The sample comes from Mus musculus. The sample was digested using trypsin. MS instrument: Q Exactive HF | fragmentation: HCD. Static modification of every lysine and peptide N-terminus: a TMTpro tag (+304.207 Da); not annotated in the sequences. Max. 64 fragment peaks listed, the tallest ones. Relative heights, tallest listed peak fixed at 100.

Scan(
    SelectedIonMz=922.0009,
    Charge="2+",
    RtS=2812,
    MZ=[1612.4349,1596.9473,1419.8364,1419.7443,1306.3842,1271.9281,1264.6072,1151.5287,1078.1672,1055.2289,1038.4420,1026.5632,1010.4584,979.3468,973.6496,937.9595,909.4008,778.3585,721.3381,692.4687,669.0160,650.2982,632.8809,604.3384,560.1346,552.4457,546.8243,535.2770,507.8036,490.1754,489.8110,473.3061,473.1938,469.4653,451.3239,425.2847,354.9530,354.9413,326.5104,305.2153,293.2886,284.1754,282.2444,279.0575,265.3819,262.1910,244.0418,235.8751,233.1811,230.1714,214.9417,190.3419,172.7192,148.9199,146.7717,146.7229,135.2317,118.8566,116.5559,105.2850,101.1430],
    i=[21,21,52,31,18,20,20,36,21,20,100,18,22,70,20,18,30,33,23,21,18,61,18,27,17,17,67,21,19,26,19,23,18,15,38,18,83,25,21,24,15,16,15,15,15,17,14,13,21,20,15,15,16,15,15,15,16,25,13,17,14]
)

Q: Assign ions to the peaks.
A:
- 451.3239: y1
- 692.4687: y3
- 535.2770: b2
- 650.2982: b3
- 721.3381: b4
- 778.3585: b5
- 909.4008: b6
- 1038.4420: b7
- 1151.5287: b8
- 1264.6072: b9
- 305.2153: tag ion

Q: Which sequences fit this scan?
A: DDDAGMELLQK
Estimated probability: 99%

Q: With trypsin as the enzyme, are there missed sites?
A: There are none.

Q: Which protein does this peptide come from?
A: Stromelysin-1 (Mmp3, P28862), residues 26 to 36.

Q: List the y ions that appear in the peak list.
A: y1 and y3.